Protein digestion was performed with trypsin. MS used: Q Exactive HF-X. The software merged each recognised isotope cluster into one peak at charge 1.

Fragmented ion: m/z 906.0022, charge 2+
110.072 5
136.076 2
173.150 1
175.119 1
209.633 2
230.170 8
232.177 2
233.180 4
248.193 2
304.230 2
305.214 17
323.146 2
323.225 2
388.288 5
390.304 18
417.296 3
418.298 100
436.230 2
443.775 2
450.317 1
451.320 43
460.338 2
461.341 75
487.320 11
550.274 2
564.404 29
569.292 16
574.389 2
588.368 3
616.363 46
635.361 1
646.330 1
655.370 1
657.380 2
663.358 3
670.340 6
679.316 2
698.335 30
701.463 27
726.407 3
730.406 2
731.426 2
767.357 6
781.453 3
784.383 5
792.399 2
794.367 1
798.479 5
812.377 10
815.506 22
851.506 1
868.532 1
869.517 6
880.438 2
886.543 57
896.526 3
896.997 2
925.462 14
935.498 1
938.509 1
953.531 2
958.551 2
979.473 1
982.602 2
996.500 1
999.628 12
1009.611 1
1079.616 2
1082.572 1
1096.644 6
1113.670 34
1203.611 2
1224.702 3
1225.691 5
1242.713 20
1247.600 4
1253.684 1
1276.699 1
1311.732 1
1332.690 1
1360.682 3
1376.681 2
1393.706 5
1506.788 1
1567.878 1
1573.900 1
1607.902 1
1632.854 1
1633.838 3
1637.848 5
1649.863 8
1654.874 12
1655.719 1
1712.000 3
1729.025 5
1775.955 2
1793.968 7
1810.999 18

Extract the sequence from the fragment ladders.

The uncharged mass of the precursor at m/z 906.0022 (2+) is 1809.990 Da.

y ladder, starting at 19.018 for water plus a proton, read from the C-terminus:
y1 451.320: +432.302 = K(+304.21)
y2 564.404: +113.084 = L/I
y3 701.463: +137.059 = H
y4 815.506: +114.043 = N
y5 886.543: +71.037 = A
y6 999.628: +113.085 = L/I
y7 1113.670: +114.042 = N
y8 1242.713: +129.043 = E
y9 1393.706: +150.993 = C(+47.98)
Last y -> MH+ (whole peptide): 417.29 = L/I with the terminal +304.21

b ions: N-terminus first, starting mass one proton (1.007):
b1 418.298: +417.291 = L/I with the terminal +304.21
b2 569.292: +150.994 = C(+47.98)
b3 698.335: +129.043 = E
b4 812.377: +114.042 = N
b5 925.462: +113.085 = L/I
b6 996.500: +71.038 = A
b8 1247.600: +251.100 = a gap (could be H + N, in either order)
b9 1360.682: +113.082 = L/I
Step from the last b ion to MH+ less water: 432.30 = K(+304.21)

The match is the peptide (+304.21)-LC(+47.98)ENIANHLK(+304.21). Its calculated mass is 1809.990 Da. The ladders do not distinguish L from I.

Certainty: 90%
Annotation: 418.298 is b1, 886.543 is y5, 451.320 is y1, 1113.670 is y7, 698.335 is b3, 564.404 is y2, 701.463 is y3, 815.506 is y4, 1242.713 is y8, 390.304 is a1, 1810.999 is precursor, 305.214 is intact tag, 569.292 is b2, 925.462 is b5, 999.628 is y6, 812.377 is b4, 1096.644 is y7-NH3, 670.340 is a3, 869.517 is y5-NH3, 1393.706 is y9, 1225.691 is y8-NH3, 110.072 is imm H, 798.479 is y4-NH3, 784.383 is a4, 1247.600 is b8, 1224.702 is y8-H2O, 1360.682 is b9, 896.997 is precursor-H2O(2+), 1376.681 is y9-NH3, 323.146 is ANH internal, 436.230 is IANH internal, 443.775 is y5(2+), 982.602 is y6-NH3, 794.367 is b4-H2O, 996.500 is b6, 1332.690 is a9, 979.473 is b6-NH3